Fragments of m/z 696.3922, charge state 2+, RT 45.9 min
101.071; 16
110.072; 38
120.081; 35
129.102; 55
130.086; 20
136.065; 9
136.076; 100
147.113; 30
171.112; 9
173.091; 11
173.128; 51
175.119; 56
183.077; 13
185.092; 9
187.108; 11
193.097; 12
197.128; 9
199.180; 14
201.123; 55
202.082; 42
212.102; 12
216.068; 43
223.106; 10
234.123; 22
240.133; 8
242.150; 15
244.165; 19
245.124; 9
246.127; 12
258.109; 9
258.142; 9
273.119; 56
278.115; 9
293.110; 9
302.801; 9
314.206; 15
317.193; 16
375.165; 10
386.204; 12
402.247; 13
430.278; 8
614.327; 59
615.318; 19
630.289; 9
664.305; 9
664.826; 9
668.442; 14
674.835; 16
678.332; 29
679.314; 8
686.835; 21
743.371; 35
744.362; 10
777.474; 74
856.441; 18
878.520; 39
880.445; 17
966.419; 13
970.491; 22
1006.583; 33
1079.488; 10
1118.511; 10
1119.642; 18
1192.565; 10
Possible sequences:
* NSALQTPLHIAAR 0.99
PTMs: none
Molecular formula: C60H102N20O18
Mass error: +1.3 ppm
Protein: Serine/threonine-protein phosphatase 6 regulatory ankyrin repeat subunit B (Ankrd44, B2RXR6)
Location: 939-951
Observed mass: 1390.770 Da
Fragment annotation: 101.071: immonium Q | 110.072: immonium H | 175.119: y1 | 202.082: b2 | 245.124: a3 | 273.119: b3 | 317.193: y3 | 386.204: b4 | 430.278: y4 | 777.474: y7 | 878.520: y8 | 1006.583: y9

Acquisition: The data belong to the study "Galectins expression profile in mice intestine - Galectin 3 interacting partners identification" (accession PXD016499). The sample derives from Mus musculus. Recorded for this sample: strain: C57BL/6; material: jejunum enterocytes. The digestion used trypsin. The technique used to fragment the peptides was HCD.